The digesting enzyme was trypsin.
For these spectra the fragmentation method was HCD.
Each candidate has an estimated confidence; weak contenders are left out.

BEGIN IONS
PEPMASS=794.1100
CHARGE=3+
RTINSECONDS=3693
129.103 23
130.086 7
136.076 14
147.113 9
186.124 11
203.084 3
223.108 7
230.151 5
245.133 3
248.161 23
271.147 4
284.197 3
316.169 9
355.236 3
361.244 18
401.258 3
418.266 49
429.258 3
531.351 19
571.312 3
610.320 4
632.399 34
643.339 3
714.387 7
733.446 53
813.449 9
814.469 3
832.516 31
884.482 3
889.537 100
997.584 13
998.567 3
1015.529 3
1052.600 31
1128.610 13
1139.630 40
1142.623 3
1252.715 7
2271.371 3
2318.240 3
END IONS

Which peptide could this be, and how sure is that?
{"GKGLGTEAVLAMLSYGVTTLGLTK": "near certain"}

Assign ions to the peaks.
129.103 = y1-18, 130.086 = y1-17, 136.076 = Y immonium, 147.113 = y1, 186.124 = b2, 203.084 = internal AM, 230.151 = y2-18, 245.133 = internal ML, 248.161 = y2, 284.197 = internal AVL, 316.169 = internal LAM, 355.236 = internal AVLA, 361.244 = y3, 418.266 = y4, 531.351 = y5, 632.399 = y6, 643.339 = b7, 733.446 = y7, 813.449 = b9, 832.516 = y8, 889.537 = y9, 1052.600 = y10, 1128.610 = b12, 1139.630 = y11, 1252.715 = y12